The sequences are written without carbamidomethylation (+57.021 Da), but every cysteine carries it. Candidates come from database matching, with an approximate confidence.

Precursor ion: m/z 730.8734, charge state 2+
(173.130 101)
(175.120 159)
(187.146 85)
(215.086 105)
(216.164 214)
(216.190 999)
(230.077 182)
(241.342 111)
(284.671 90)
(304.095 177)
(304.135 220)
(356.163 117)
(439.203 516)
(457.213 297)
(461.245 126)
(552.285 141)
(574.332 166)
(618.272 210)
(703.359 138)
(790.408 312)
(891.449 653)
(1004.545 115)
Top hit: [-17.0265]-QLMTLTSELSQAR
Confidence: high, 99%
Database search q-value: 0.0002
Protein match: Ezrin (EZR, P31976)
Neutral mass: 1459.732 Da
Explained peaks:
y1 175.120
y4 461.245
y5 574.332
y6 703.359
y7 790.408
y8 891.449
y9 1004.545
b3 356.163
b4 457.213
b4-H2O 439.203
b5-H2O 552.285

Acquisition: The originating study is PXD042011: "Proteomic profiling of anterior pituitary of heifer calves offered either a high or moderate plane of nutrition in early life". Organism of origin: Bos taurus. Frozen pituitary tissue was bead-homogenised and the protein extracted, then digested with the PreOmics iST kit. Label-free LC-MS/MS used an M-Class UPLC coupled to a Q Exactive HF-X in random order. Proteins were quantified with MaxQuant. Sample conditions: material: anterior pituitary; time: 21 weeks of age. The peptides come from proteins digested with trypsin. Frag. method: HCD.